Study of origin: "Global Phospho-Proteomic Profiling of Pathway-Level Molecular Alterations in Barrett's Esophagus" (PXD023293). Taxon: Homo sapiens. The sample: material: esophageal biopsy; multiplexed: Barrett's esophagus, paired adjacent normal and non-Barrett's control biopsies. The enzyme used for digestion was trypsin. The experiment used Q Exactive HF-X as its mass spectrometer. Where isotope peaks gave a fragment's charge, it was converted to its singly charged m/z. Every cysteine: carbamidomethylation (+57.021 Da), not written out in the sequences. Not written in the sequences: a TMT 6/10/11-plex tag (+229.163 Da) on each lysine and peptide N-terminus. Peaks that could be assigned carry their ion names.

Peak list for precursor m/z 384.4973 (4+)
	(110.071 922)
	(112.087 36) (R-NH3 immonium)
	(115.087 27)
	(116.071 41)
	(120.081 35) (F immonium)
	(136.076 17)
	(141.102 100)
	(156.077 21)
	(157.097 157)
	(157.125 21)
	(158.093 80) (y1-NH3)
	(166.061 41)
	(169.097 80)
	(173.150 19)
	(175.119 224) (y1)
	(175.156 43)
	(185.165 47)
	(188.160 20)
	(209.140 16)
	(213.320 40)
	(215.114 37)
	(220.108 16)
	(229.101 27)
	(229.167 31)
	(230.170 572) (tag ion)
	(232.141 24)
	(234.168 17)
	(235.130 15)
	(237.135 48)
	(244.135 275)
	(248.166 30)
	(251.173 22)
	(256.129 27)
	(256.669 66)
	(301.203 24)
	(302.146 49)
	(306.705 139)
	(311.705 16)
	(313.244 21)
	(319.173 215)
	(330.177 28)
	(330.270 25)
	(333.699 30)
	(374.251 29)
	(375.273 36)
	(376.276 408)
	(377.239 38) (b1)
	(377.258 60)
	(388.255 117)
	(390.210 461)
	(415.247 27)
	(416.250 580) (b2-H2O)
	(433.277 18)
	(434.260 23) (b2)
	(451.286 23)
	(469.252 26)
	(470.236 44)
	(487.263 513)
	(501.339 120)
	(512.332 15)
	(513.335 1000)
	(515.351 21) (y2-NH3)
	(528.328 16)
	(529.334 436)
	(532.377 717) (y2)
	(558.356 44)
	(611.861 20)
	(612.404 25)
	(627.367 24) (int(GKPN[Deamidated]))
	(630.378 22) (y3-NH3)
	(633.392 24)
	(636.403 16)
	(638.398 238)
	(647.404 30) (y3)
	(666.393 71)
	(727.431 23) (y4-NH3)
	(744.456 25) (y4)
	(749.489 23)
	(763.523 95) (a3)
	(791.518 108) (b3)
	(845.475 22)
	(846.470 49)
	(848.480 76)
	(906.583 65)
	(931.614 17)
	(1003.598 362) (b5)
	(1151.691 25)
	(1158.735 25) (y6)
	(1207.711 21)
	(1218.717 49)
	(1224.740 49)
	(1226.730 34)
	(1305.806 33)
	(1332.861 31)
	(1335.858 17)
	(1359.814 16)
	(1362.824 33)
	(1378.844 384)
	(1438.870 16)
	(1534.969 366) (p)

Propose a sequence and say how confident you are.
FGKPN[Deamidated]KR
Certainty: confident, 99%